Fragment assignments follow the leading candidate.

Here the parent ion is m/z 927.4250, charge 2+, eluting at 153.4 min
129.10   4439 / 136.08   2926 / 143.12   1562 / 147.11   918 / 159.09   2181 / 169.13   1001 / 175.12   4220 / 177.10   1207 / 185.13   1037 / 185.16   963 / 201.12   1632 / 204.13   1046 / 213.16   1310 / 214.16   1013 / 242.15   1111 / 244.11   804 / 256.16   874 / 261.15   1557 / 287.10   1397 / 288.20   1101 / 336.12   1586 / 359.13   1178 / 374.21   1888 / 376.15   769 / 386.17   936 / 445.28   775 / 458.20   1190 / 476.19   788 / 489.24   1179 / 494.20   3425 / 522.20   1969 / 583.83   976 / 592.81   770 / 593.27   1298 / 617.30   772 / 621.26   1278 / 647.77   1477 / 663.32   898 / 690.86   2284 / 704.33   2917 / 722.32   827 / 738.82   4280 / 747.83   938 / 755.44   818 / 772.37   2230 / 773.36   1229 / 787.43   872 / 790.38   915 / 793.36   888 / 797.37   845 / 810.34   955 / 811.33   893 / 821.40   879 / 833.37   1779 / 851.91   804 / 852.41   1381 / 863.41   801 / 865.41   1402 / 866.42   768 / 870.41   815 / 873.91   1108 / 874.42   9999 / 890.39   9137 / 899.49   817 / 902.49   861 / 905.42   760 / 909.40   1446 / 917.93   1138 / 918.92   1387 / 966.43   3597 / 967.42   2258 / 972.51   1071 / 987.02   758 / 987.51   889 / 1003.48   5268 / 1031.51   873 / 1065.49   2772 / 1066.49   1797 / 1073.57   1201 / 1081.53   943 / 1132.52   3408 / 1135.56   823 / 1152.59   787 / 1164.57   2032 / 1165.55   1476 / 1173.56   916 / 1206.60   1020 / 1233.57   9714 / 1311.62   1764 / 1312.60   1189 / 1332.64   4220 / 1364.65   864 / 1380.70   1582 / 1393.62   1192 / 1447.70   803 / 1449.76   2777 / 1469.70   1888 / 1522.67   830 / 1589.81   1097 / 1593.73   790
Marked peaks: 136.08 [immonium Y]; 159.09 [immonium W]; 175.12 [y1]; 336.12 [b3]; 359.13 [int. DGW]; 374.21 [y3]; 458.20 [int. DGWV]; 489.24 [y4]; 494.20 [a4]; 522.20 [b4]; 593.27 [a5]; 617.30 [y5]; 621.26 [b5]; 704.33 [y6]; 722.32 [b6]; 833.37 [y7]; 890.39 [y8]; 1003.48 [y9]; 1132.52 [y10]; 1233.57 [y11]; 1332.64 [y12]
Likeliest peptide: YDGWVTELGESQDAQR
Certainty: very likely, 90%
Chemical formula: C79H116N22O30
Calculated mass: 1852.8228 Da
Precursor error: +6.8 ppm
Matched intensity: 36%
Cleavages seen: 12 of 15
Observed mass: 1852.835 Da

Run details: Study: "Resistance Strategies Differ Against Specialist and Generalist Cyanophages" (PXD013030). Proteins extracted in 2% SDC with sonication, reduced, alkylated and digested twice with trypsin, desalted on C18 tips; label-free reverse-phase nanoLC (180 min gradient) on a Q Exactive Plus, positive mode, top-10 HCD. Sample conditions: organism: Synechococcus; treatment: cyanophage infection. For digestion, trypsin was used. Peptide fragmentation: HCD.